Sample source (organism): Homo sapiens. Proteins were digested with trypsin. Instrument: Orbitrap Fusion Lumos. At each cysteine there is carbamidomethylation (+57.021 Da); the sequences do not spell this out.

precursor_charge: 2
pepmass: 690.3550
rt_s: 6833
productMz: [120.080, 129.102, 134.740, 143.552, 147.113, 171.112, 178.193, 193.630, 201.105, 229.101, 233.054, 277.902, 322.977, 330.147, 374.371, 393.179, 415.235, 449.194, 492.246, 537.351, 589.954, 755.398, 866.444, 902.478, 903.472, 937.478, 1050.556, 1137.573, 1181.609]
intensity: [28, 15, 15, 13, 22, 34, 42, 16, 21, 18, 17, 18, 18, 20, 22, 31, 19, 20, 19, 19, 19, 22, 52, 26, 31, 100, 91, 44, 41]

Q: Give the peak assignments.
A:
y1+ +K	147.113
y3+ +MD	393.179
y4+ +V	492.246
y8+	866.444
y9+ +A	937.478
y10+ +I	1050.556
y11+ +M	1181.609
b3+ +TPM	330.147
y1-H2O+	129.102
a2+	171.112
int(PM-CO)	201.105
int(PM)	229.101
immonium F	120.080

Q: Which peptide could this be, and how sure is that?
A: TPMIAGGLFVMDK
Confidence: 0.99
Next best: -

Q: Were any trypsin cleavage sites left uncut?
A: There are none.

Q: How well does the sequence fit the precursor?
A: Calculation gives m/z 690.3567, hence an error of -2.5 ppm.